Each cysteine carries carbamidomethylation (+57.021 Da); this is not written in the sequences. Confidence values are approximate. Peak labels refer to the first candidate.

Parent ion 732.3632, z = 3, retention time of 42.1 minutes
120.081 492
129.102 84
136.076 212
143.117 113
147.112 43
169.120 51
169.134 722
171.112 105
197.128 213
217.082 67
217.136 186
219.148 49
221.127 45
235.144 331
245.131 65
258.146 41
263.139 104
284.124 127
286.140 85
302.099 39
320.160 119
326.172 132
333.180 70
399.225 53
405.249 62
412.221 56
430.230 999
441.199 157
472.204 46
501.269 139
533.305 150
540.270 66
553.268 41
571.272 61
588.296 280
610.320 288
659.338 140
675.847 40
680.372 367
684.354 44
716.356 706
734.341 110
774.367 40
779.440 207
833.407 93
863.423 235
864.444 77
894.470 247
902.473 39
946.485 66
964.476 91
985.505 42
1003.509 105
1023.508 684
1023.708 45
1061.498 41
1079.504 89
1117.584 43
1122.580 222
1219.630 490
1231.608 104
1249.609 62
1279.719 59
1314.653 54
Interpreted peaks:
* 147.112 = y1 +K
* 333.180 = y3 +GE
* 430.230 = y4 +P
* 501.269 = y5 +A
* 588.296 = y6 +S
* 659.338 = y7 +A
* 716.356 = y8 +G
* 863.423 = y9 +F
* 964.476 = y10 +T
* 1079.504 = y11 +D
* 1249.609 = y13 +GI
* 263.139 = b2 +YV
* 320.160 = b3 +G
* 734.341 = b7
* 833.407 = b8 +V
* 946.485 = b9 +L
* 1003.509 = b10 +G
* 1231.608 = b12 +ID
* 129.102 = y1-H2O
* 258.146 = y2-H2O
* 412.221 = y4-H2O
* 571.272 = y6-NH3
* 286.140 = y6-NH3++
* 1061.498 = y11-H2O
* 245.131 = b2-H2O
* 985.505 = b10-H2O
* 1314.653 = b13-H2O
* 235.144 = a2
* 143.117 = GL-CO internal
* 171.112 = GL internal
* 217.082 = DT internal
* 284.124 = PGE internal
* 302.099 = EGD internal
* 399.225 = VGLE internal
* 120.081 = imm F
* 136.076 = imm Y
Candidate sequences: {"YVGLEGDVLGIDTFGASAPGEK": 0.90}
Modified residues: none
Molecular formula: C98H151N23O34
Theoretical neutral mass: 2194.0794 Da
Residues whose order the peaks leave open: Y1-V2, L4-D7, G20-E21

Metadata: Proteins were cut into peptides with trypsin. The peptide ions were fragmented by HCD; the mass spectrometer was Q Exactive HF.